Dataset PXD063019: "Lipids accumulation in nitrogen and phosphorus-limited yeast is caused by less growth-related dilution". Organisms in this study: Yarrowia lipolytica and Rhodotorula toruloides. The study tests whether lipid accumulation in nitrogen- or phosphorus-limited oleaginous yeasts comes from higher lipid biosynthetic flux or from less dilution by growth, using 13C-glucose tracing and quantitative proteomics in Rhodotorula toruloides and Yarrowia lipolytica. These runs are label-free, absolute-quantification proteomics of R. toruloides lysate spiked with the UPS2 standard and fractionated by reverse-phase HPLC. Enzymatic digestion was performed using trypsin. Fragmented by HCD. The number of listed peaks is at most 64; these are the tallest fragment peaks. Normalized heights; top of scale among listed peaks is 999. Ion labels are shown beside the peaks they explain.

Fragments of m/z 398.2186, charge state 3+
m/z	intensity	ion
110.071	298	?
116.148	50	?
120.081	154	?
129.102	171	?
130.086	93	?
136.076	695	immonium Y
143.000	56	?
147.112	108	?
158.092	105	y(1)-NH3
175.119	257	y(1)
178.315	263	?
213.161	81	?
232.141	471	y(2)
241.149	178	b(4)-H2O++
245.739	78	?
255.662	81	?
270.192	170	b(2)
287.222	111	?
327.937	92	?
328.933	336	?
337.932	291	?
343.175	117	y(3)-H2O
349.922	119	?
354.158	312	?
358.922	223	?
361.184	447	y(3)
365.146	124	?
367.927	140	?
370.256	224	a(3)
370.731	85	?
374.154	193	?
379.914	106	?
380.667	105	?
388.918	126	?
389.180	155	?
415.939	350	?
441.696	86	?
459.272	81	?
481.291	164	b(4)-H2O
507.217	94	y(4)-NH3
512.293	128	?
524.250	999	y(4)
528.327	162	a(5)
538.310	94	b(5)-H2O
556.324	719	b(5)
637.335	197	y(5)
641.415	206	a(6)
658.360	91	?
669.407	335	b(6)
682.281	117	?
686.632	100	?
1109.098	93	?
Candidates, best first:
1) RLQTGLYEGR	confident, 99%
Mods: none | Molecular formula: C51H85N17O16 | Monoisotopic mass: 1191.6360 Da | Explained intensity: 53% | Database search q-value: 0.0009